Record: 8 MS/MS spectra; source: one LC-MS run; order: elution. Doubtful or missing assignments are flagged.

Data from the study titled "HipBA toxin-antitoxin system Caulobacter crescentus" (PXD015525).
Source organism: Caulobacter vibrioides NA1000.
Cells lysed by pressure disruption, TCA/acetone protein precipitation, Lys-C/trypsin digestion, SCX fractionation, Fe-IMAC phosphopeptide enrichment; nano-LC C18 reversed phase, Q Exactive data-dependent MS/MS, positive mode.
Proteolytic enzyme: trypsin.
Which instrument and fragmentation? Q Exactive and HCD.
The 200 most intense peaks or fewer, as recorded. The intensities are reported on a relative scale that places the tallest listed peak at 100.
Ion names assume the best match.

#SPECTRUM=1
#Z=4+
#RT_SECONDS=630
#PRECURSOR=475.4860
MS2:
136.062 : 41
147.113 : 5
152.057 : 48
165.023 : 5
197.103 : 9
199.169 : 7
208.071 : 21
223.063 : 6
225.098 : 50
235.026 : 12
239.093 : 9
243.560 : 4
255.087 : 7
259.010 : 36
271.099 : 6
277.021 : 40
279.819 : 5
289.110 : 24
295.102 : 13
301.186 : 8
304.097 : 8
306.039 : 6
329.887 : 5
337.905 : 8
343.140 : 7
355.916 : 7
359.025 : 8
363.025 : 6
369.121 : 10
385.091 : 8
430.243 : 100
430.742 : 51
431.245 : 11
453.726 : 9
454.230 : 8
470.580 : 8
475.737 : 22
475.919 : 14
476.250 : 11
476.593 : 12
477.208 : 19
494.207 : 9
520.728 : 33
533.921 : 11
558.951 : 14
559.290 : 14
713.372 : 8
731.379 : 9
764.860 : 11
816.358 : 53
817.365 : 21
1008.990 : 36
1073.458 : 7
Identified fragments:
- 147.113: y1 +K
- 301.186: y3 +PG
- 430.243: y8(2+)
- 558.951: y16(3+)
- 453.726: y17(4+) +H
- 225.098: b2 +SH
- 520.728: b10(2+)
- 197.103: a2
- 430.742: y8(2+) isotope
- 431.245: y8(2+) 2nd isotope
- 559.290: y16(3+) isotope
What it could be:
- SHGSTGNRQDPGRTFPGK 0.60

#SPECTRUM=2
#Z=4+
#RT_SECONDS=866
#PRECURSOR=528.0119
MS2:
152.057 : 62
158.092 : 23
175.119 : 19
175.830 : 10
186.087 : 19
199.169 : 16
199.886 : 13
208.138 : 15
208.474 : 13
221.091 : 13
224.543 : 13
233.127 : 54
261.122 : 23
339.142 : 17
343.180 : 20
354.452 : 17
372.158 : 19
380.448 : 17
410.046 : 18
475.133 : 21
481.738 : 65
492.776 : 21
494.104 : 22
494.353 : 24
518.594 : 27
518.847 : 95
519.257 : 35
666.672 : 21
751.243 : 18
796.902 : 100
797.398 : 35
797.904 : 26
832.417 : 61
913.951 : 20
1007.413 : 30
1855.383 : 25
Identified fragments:
- 175.119: y1 +R
- 492.776: y8(2+)
- 796.902: y14(2+)
- 832.417: y15(2+) +A
- 913.951: y16(2+) +Y
- 481.738: y17(4+) +P
- 186.087: b2 +NA
- 158.092: a2
- 797.398: y14(2+) isotope
- 797.904: y14(2+) 2nd isotope
What it could be:
- NAPYAGGYTTEHYGRPAKR 0.90

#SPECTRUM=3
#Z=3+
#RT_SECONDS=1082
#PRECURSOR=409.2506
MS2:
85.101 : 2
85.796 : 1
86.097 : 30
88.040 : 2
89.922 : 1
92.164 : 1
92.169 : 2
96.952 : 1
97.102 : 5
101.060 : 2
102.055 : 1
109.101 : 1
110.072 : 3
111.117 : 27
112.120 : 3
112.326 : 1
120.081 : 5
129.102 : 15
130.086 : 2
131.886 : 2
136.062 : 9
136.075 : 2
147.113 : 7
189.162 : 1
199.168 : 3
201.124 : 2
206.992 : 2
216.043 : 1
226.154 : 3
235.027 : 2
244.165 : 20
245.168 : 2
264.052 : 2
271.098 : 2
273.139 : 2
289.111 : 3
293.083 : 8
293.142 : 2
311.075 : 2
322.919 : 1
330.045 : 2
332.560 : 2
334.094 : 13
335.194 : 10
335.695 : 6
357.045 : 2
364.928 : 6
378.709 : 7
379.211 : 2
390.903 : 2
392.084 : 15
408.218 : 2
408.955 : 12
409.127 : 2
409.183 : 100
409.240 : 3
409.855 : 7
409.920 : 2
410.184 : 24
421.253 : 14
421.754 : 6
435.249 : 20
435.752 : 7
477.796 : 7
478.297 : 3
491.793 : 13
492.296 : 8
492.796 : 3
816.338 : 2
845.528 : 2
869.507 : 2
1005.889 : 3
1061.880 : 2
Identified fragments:
- 147.113: y1 +K
- 244.165: y2 +P
- 335.194: b6(2+)
- 378.709: b7(2+) +S
- 435.249: b8(2+) +L
- 491.793: b9(2+) +I
- 129.102: y1-H2O
- 130.086: y1-NH3
- 226.154: y2-H2O
- 86.097: imm. L/I
- 88.040: imm. D
- 245.168: y2 isotope
- 335.695: b6(2+) isotope
- 379.211: b7(2+) isotope
- 435.752: b8(2+) isotope
- 492.296: b9(2+) isotope
- 492.796: b9(2+) 2nd isotope
What it could be:
- RRLGADSLIPK 0.90

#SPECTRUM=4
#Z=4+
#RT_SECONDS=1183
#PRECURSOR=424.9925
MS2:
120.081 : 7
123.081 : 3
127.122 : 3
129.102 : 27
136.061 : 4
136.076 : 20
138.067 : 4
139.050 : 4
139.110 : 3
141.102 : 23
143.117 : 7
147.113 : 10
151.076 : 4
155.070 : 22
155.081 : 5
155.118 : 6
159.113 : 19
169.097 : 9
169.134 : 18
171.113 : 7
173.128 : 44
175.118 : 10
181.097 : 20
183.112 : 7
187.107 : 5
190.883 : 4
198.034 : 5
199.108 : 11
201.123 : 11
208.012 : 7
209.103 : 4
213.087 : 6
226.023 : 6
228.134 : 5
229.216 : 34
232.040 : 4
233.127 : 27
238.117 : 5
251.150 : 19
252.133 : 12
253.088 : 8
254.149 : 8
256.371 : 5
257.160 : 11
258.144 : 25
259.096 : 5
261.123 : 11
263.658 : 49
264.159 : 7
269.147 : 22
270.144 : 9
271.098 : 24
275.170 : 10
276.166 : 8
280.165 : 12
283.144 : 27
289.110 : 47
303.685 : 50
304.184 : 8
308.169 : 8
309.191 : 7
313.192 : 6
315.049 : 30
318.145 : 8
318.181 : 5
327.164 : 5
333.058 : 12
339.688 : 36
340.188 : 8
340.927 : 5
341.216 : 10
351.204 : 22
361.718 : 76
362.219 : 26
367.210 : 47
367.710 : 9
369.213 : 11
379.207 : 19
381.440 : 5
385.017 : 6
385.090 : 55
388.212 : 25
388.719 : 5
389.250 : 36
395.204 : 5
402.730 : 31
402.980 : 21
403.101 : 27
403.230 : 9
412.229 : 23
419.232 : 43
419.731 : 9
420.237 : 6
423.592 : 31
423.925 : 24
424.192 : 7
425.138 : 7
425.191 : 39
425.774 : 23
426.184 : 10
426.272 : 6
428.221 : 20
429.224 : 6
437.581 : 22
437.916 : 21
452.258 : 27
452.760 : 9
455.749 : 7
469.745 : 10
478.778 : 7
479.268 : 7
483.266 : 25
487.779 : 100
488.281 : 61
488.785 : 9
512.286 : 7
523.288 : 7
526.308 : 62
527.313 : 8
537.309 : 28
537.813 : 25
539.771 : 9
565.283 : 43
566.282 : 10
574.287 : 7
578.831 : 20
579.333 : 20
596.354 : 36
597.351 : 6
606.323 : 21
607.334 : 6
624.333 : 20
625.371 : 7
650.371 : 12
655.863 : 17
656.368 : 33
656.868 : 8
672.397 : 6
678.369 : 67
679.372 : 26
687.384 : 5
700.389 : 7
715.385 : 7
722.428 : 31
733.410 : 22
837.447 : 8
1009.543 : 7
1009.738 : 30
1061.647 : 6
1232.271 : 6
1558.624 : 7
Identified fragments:
- 147.113: y1 +K
- 275.170: y2 +Q
- 412.229: y3 +H
- 483.266: y4 +A
- 596.354: y5 +L
- 733.410: y6 +H
- 367.210: y6(2+)
- 452.258: y8(2+) +GL
- 487.779: y9(2+) +A
- 537.309: y10(2+) +V
- 169.097: b2 +AP
- 270.144: b3 +T
- 369.213: b4 +V
- 523.288: b6 +PG
- 624.333: b7 +T
- 129.102: y1-H2O
- 257.160: y2-H2O
- 258.144: y2-NH3
- 395.204: y3-NH3
- 479.268: y9-NH3(2+)
- 578.831: y11-H2O(2+)
- 655.863: y13-H2O(2+)
- 656.368: y13-NH3(2+)
- 252.133: b3-H2O
- 351.204: b4-H2O
- 606.323: b7-H2O
- 141.102: a2
- 341.216: a4
- 228.134: int. VAG
- 254.149: int. VPG
- 308.169: int. GLH
- 379.207: int. AGLH
- 367.710: y6(2+) isotope
- 452.760: y8(2+) isotope
- 488.281: y9(2+) isotope
- 488.785: y9(2+) 2nd isotope
- 537.813: y10(2+) isotope
- 579.333: y11-H2O(2+) isotope
- 656.868: y13-NH3(2+) isotope
What it could be:
- APTVPGTVAGLHLAHQK 0.99

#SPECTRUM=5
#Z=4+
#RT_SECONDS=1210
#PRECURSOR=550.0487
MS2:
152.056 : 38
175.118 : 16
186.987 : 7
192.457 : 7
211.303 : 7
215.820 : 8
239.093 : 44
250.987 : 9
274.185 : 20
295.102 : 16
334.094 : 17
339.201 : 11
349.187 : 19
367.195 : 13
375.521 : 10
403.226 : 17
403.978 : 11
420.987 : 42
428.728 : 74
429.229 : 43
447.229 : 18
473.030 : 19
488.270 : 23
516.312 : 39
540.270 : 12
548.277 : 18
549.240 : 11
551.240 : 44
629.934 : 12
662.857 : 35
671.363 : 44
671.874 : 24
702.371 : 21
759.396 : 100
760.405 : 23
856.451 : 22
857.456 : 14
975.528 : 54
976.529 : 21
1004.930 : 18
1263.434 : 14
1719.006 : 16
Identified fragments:
- 175.118: y1 +R
- 274.185: y2 +V
- 403.226: y3 +E
- 516.312: y4 +L
- 702.371: y6 +GE
- 759.396: y7 +G
- 856.451: y8 +P
- 428.728: y8(2+)
- 975.528: b8
- 488.270: b8(2+)
- 671.363: b12(2+)
- 662.857: b12-NH3(2+)
- 367.195: int. PPAT
- 429.229: y8(2+) isotope
- 760.405: y7 isotope
- 857.456: y8 isotope
- 976.529: b8 isotope
What it could be:
- DRDKIPLHPPATPGGELEVR 0.90

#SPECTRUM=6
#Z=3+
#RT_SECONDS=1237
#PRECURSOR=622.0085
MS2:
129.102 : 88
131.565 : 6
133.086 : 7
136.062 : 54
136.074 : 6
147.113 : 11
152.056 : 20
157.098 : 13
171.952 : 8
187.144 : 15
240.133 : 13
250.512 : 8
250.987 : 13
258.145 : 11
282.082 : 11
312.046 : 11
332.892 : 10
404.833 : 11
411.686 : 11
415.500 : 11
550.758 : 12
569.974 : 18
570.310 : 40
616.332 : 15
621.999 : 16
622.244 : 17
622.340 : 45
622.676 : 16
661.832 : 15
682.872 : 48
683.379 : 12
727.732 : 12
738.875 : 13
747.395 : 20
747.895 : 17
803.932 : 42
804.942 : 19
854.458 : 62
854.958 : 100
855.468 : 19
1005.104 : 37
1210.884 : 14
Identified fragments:
- 147.113: y1 +K
- 682.872: y11(2+)
- 747.395: y12(2+) +E
- 803.932: y13(2+) +L
- 854.458: y14(2+) +T
- 569.974: y14(3+)
- 157.098: b2 +GV
- 258.145: b3 +T
- 570.310: y9-NH3(2+)
- 738.875: y12-NH3(2+)
- 240.133: b3-H2O
- 129.102: a2
- 616.332: p-NH3(3+)
- 136.074: imm. Y
- 683.379: y11(2+) isotope
- 747.895: y12(2+) isotope
- 854.958: y14(2+) isotope
What it could be:
- GVTLEHAEHYLRPTLK 0.90

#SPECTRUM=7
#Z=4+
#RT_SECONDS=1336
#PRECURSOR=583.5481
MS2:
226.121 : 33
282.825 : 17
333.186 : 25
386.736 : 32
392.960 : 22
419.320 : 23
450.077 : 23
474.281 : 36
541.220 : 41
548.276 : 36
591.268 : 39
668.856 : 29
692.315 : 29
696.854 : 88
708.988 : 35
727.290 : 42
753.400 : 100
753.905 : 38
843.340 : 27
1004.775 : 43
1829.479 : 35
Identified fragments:
- 386.736: y6(2+)
- 696.854: y12(2+)
- 753.400: y13(2+) +L
- 541.220: b4
- 727.290: b5 +W
- 753.905: y13(2+) isotope
What it could be:
- HM(ox)QQWVLGPVHDDQRDLLK 0.90

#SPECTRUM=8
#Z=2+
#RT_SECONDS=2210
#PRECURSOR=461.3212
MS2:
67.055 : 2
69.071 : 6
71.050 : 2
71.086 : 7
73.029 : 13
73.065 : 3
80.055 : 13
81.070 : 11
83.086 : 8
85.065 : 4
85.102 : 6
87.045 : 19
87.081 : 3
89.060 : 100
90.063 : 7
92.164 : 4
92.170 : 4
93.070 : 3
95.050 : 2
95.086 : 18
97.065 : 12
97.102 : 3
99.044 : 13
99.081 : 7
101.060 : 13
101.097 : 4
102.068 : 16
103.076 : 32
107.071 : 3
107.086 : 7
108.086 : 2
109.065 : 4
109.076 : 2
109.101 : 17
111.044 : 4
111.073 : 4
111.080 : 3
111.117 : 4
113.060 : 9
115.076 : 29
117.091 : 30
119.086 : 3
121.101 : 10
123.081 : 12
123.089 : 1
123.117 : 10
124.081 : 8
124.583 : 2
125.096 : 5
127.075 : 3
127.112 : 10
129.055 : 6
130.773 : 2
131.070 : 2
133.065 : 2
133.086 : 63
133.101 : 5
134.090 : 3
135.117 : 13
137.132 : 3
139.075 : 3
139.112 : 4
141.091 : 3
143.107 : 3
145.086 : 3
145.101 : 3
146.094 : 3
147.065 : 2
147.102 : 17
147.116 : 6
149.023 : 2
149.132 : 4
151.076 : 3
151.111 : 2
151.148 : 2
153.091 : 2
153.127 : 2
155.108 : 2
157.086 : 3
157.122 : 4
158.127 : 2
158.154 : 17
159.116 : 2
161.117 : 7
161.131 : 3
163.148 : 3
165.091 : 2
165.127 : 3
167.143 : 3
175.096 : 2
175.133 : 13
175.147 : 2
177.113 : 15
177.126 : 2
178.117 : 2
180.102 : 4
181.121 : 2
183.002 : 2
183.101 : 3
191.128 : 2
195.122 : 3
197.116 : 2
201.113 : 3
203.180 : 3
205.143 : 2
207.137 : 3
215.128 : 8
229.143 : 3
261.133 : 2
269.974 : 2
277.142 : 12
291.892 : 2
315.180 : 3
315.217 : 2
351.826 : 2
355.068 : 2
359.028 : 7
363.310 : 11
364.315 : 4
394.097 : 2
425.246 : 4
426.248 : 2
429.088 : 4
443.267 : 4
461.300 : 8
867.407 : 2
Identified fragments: no assignments
What it could be: not identified